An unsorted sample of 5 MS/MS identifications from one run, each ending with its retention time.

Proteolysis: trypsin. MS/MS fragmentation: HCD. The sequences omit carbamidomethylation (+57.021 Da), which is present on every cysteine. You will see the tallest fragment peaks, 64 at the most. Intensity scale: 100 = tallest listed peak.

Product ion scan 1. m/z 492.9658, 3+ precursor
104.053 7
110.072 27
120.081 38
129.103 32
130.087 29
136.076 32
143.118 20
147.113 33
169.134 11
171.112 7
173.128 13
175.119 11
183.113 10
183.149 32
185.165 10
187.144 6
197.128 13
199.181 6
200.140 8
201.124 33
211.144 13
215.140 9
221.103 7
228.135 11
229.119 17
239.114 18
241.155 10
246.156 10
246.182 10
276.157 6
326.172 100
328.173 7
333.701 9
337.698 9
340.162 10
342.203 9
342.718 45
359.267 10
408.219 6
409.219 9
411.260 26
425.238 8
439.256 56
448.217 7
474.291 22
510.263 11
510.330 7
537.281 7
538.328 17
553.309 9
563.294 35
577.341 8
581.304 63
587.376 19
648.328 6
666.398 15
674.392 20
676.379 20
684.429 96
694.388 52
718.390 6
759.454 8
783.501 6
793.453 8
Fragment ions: 326.172 -> int. PLD | 684.429 -> y6 | 581.304 -> b6 | 439.256 -> int. PLDL | 694.388 -> b7 | 342.718 -> y6++ | 563.294 -> b6-H2O | 147.113 -> y1 | 201.124 -> int. LD-CO | 183.149 -> int. PL-CO | 129.103 -> y1-H2O | 130.087 -> y1-NH3 | 110.072 -> H immonium | 474.291 -> y4 | 676.379 -> b7-H2O | 143.118 -> a2 | 587.376 -> y5 | 239.114 -> int. TH | 229.119 -> int. LD | 211.144 -> int. PL | 197.128 -> int. VP | 510.263 -> b5 | 169.134 -> int. VP-CO | 359.267 -> y3 | 246.182 -> y2 | 340.162 -> int. THT | 553.309 -> a6 | 409.219 -> b4 | 215.140 -> int. IT | 342.203 -> int. LDL | 793.453 -> b8 | 425.238 -> int. VPLD | 171.112 -> b2 | 221.103 -> int. TH-H2O | 187.144 -> int. IT-CO | 783.501 -> y7
Putative peptide: GITHTAIVPLDLVK, confident, 99%
RT: 50.3 min

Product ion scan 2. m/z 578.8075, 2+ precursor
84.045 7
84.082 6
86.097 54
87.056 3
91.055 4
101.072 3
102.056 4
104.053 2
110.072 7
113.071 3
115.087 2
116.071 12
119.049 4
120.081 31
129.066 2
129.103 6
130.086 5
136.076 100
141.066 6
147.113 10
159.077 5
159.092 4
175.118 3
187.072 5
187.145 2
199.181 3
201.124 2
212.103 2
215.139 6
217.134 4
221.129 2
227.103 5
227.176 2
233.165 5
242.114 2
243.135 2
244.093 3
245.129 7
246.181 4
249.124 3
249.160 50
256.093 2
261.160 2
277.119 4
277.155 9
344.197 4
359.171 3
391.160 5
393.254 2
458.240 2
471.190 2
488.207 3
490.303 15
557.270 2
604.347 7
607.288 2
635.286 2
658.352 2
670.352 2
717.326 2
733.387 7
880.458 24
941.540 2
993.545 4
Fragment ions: 136.076 -> Y immonium | 86.097 -> L/I immonium | 249.160 -> a2 | 120.081 -> F immonium | 880.458 -> y7 | 490.303 -> y4 | 147.113 -> y1 | 277.155 -> b2 | 733.387 -> y6 | 604.347 -> y5 | 84.045 -> E-H2O immonium | 245.129 -> int. PF | 84.082 -> K-NH3 immonium | 129.103 -> y1-H2O | 391.160 -> int. FEN | 130.086 -> y1-NH3 | 233.165 -> int. LF-CO | 277.119 -> int. FE | 344.197 -> int. PFV | 246.181 -> y2 | 217.134 -> int. PF-CO | 993.545 -> y8 | 102.056 -> E immonium | 359.171 -> int. NPF | 249.124 -> int. FE-CO | 87.056 -> N immonium | 244.093 -> int. EN | 261.160 -> int. LF | 458.240 -> int. NPFV | 393.254 -> y3 | 212.103 -> int. NP
Putative peptide: YLFENPFVK, confident, 99%
RT: 62.9 min

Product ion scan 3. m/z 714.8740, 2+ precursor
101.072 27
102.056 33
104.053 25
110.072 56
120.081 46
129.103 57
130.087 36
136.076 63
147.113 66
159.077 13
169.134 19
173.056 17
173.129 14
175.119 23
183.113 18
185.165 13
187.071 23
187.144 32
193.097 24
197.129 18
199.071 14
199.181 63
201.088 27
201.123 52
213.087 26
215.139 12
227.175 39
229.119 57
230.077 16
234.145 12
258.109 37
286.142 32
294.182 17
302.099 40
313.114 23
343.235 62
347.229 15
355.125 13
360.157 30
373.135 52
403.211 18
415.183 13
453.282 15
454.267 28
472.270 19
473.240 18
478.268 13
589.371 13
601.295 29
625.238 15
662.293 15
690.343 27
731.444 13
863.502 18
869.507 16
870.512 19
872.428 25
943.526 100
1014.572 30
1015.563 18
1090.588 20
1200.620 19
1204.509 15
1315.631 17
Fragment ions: 943.526 -> y8 | 147.113 -> y1 | 343.235 -> y3 | 129.103 -> y1-H2O | 229.119 -> b2 | 373.135 -> int. DGEA | 201.123 -> a2 | 120.081 -> F immonium | 302.099 -> int. DGE | 258.109 -> int. GEA | 130.087 -> y1-NH3 | 102.056 -> E immonium | 286.142 -> b3 | 1014.572 -> y9 | 360.157 -> int. PDF | 601.295 -> int. PDFLQ | 454.267 -> y4-NH3 | 101.072 -> Q immonium | 1200.620 -> y11 | 472.270 -> y8++ | 473.240 -> int. PDFL | 1315.631 -> y12 | 453.282 -> y4-H2O | 731.444 -> y6 | 415.183 -> b4
Putative peptide: IDGEAPDFLQPVK, confident, 99%
RT: 48.8 min

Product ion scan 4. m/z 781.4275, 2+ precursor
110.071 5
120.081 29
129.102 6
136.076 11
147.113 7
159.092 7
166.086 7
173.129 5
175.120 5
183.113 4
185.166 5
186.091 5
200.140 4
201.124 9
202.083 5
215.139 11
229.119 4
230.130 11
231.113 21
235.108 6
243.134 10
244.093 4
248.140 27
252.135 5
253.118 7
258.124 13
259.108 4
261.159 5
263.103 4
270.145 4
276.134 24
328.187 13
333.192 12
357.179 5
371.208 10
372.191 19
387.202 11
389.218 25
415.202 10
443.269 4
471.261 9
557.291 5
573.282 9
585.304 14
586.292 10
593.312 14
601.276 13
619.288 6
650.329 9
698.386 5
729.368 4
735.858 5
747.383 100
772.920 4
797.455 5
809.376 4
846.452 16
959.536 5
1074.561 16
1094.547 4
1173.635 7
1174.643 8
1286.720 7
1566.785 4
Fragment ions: 747.383 -> y6 | 120.081 -> F immonium | 248.140 -> a2 | 389.218 -> b3 | 276.134 -> b2 | 372.191 -> b3-NH3 | 846.452 -> y7 | 1074.561 -> y9 | 593.312 -> y4 | 585.304 -> b5-H2O | 328.187 -> int. LVD | 601.276 -> int. PGPYW | 258.124 -> b2-H2O | 333.192 -> y2 | 136.076 -> Y immonium | 371.208 -> b3-H2O | 586.292 -> b5-NH3 | 650.329 -> y5 | 201.124 -> int. DI-CO | 471.261 -> b4-NH3 | 1174.643 -> y10 13C | 159.092 -> W immonium | 147.113 -> y1 | 1286.720 -> y11 | 1173.635 -> y10 | 129.102 -> y1-H2O | 959.536 -> y8 | 797.455 -> b7-H2O | 698.386 -> b6-H2O | 252.135 -> int. PGP | 261.159 -> int. FL | 229.119 -> int. DI | 259.108 -> b2-NH3
Putative peptide: QFLVDIVPGPYWK, confident, 99%
RT: 74.6 min

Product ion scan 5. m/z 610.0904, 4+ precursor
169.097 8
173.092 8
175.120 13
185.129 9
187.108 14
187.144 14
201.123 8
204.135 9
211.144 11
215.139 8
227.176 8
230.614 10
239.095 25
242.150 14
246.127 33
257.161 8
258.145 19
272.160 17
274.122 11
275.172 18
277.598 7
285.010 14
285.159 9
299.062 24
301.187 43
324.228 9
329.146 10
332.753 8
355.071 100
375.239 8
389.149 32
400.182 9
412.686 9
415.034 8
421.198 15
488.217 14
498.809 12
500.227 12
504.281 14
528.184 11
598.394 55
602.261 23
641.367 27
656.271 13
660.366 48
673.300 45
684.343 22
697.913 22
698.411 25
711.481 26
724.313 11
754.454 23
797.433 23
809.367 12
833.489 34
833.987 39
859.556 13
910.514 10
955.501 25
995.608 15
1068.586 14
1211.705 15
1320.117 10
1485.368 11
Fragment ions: 598.394 -> y5 | 673.300 -> b6 | 833.987 -> y15++ 13C | 833.489 -> y15++ | 246.127 -> a2 | 389.149 -> b3 | 641.367 -> y11++ | 711.481 -> y6 | 698.411 -> y12++ 13C | 754.454 -> y13++ | 602.261 -> b5 | 697.913 -> y12++ | 258.145 -> y2-NH3 | 275.172 -> y2 | 272.160 -> int. SAL | 995.608 -> y8 | 488.217 -> b4 | 656.271 -> b6-NH3 | 500.227 -> int. SQHF | 274.122 -> b2 | 329.146 -> int. DVN | 324.228 -> int. LPL | 400.182 -> int. DVNA | 257.161 -> y2-H2O
Putative peptide: CIDVNAVSALLASQHFLPLLQK, confident, 99%
RT: 89.1 min